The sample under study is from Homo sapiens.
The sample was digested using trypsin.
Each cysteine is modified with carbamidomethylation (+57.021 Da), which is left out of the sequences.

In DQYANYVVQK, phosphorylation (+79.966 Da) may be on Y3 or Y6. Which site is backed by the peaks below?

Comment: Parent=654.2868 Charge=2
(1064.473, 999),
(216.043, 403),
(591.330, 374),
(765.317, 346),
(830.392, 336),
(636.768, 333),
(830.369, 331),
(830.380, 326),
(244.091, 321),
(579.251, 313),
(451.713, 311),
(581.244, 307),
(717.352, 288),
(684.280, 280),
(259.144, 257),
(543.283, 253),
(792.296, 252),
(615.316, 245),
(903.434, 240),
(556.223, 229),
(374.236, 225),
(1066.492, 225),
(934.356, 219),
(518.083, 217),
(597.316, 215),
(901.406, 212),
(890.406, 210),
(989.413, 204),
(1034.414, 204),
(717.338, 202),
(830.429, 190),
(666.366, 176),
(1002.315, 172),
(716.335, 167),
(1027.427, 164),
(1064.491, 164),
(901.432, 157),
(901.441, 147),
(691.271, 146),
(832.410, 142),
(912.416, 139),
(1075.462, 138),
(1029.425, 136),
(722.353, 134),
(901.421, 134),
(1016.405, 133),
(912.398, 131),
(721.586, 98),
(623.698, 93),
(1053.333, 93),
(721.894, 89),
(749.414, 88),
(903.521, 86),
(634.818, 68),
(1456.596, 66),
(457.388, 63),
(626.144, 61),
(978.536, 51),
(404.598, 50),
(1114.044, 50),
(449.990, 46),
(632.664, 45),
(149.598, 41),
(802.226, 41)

When tested against y5 at 716.335, y6 at 830.380 and y7 at 901.421, the placement at Y6 holds and the placement at Y3 does not. Modified at Y6: DQYANY(+79.97)VVQK.

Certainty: near certain, 99%
Explained peaks: 374.236 y3 | 716.335 y5 | 830.380 y6 | 901.421 y7 | 1064.473 y8 | 244.091 b2 | 216.043 imm. Y(ph)